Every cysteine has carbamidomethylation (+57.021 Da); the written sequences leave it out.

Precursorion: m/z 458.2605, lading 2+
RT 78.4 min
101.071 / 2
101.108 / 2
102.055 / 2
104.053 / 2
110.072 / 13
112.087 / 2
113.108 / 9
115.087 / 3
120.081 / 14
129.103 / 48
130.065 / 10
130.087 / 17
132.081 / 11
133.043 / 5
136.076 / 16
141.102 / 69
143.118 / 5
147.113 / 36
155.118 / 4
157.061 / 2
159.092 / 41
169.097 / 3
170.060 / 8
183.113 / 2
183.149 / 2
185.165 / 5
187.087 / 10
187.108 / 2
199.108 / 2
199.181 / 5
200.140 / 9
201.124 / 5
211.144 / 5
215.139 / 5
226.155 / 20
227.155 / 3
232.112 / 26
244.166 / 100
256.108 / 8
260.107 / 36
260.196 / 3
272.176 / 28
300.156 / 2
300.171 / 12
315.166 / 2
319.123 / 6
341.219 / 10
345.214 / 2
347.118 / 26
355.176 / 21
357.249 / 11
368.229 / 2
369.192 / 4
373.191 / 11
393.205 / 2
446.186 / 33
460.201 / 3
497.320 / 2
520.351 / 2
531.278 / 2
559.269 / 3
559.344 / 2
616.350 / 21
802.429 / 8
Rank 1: IWCVIPK
Chance of being right: 99%
Chemical formula: C44H70N10O9S
Mass error: +1.8 ppm
Bonds covered: 6 of 6
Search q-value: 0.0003
Protein match: FYVE, RhoGEF and PH domain-containing protein 4 (Fgd4, Q91ZT5)
Residues: 662-668
Protein's organism: Mus musculus
Neutral mass: 914.506 Da
Peak labels:
  101.108 K immonium
  129.103 y1-H2O
  130.087 y1-NH3
  133.043 C(cam) immonium
  147.113 y1
  159.092 W immonium
  226.155 y2-H2O
  244.166 y2
  272.176 a2
  300.171 b2
  357.249 y3
  373.191 CVI internal
  393.205 y6-NH3^2+
  446.186 WCV internal
  460.201 b3
  531.278 a4
  559.269 b4
  616.350 y5
  802.429 y6

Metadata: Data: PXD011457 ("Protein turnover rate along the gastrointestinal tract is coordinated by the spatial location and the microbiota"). Species sampled: Mus musculus. The sample: fraction: SAX fraction pH 11. Protease for the digest: trypsin. Fragmentation = HCD.